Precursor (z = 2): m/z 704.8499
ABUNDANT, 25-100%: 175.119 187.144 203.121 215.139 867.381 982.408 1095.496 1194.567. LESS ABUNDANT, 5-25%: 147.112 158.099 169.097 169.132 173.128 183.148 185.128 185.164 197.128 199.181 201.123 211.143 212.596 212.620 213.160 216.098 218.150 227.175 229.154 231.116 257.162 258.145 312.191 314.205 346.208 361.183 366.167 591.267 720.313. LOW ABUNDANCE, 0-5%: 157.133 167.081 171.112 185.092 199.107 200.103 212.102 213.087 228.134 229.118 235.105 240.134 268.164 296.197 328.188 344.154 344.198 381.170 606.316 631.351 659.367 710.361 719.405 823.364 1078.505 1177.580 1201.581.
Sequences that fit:
#1 TLVLDFETEGER (99%)
Elemental formula: C61H97N15O23
Monoisotopic mass: 1407.6882 Da
Precursor error: -2.1 ppm
Intensity explained: 66%
Cleavages seen: 8 of 11
From protein: Zinc finger protein 318 (ZNF318, Q5VUA4)
Measured neutral mass: 1407.685 Da
Labelled peaks: 175.119 is y(1)+ | 185.164 is internal LV-CO | 187.144 is a(2)+ | 197.128 is b(2)-H2O+ | 201.123 is internal LD-CO | 213.160 is internal LV | 215.139 is b(2)+ | 229.118 is internal LD | 296.197 is b(3)-H2O+ | 314.205 is b(3)+ | 328.188 is internal VLD | 344.154 is y(3)-NH3+ | 361.183 is y(3)+ | 591.267 is y(5)+ | 720.313 is y(6)+ | 867.381 is y(7)+ | 982.408 is y(8)+ | 1095.496 is y(9)+ | 1194.567 is y(10)+

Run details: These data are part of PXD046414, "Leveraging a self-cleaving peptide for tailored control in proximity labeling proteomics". The sample was taken from Homo sapiens. Recorded for this sample: material: cells; extract: streptavidin pull-down of biotinylated proteins. Protease used: trypsin. The mass spectrometer was Q Exactive HF. Fragment peaks have been charge-reduced to 1+ wherever their charge could be determined.